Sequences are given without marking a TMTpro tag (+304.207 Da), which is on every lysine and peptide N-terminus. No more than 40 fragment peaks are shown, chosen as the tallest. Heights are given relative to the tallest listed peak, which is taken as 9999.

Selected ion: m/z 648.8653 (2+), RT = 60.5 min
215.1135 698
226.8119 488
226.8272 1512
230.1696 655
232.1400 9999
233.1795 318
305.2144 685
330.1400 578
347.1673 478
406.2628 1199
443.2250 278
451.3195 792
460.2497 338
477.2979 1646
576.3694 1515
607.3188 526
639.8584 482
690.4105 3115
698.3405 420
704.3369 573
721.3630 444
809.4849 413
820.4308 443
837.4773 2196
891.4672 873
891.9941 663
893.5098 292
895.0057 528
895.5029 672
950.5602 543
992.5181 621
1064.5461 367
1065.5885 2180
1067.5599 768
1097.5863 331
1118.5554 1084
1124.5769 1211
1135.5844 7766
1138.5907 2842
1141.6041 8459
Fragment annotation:
232.14 y2
347.17 y3
460.25 y4
607.32 y5
721.36 y6
820.43 y7
891.47 y8
406.26 b1
477.30 b2
576.37 b3
690.41 b4
837.48 b5
950.56 b6
1065.59 b7
215.11 y2-NH3
330.14 y3-NH3
443.23 y4-NH3
704.34 y6-NH3
809.48 a5
639.86 p-H2O++
305.21 whole tag
Suggested sequence: TAVNFIDGR - 99%
Theoretical neutral mass: 1295.7158 Da
Precursor error: +0.2 ppm
Bond coverage: 7 of 8
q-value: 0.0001
Protein's organism: Bdellovibrio bacteriovorus
Measured neutral mass: 1295.716 Da
Order not shown by the fragments: G8-R9

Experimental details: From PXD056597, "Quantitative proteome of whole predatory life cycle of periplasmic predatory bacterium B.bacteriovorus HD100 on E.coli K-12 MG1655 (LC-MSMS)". Species sampled: Bdellovibrio bacteriovorus HD100. The peptides come from proteins digested with trypsin. Analysis was carried out on Orbitrap Fusion Lumos.